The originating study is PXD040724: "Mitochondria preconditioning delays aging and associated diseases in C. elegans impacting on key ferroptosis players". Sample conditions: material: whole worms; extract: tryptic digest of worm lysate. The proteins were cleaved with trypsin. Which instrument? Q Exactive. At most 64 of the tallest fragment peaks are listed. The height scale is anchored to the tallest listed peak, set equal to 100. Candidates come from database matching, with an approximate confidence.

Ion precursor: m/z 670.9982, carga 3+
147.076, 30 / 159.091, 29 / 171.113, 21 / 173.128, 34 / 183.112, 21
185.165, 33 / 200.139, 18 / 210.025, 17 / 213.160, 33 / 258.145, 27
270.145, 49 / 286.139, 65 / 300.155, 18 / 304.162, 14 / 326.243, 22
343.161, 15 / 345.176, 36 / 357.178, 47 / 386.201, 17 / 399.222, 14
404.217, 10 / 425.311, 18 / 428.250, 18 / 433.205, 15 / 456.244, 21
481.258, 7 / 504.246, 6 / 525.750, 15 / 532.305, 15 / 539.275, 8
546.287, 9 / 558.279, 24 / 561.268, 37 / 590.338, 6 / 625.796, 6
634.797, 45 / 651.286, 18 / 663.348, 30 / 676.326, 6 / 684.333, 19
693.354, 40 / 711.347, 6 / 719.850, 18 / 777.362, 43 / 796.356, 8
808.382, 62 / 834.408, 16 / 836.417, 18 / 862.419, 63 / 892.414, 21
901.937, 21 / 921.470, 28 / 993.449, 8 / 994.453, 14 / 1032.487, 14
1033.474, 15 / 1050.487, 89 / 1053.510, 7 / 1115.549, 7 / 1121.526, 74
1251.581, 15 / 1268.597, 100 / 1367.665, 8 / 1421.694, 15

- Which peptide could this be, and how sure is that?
    SSLGIDAVFAGTNDMKEQK (confident)

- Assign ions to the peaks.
  147.076	a2
171.113	internal LG
258.145	y2-17
270.145	b3-18
286.139	internal GID
300.155	internal IDA
345.176	b4
357.178	internal GIDA
386.201	y3-18
399.222	internal LGID
404.217	y3
433.205	internal DAVF
525.750	y9^2+
532.305	y4
561.268	y10^2+
625.796	y11-18^2+
634.797	y11^2+
663.348	y5
684.333	y12^2+
711.347	y13-17^2+
719.850	y13^2+
777.362	y14^2+
862.419	y16^2+
892.414	y7
993.449	y8
1032.487	y9-18
1033.474	y9-17
1050.487	y9
1121.526	y10
1251.581	y11-17
1268.597	y11
1367.665	y12
1421.694	y13-17

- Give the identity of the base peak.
  Peak m/z 1268.597 -> y11: the last 11 residues (FAGTNDMKEQK), charge 1+.

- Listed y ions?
  y3, y4, y5, y7, y8, y9, y10, y11, y12, y13, y14 and y16.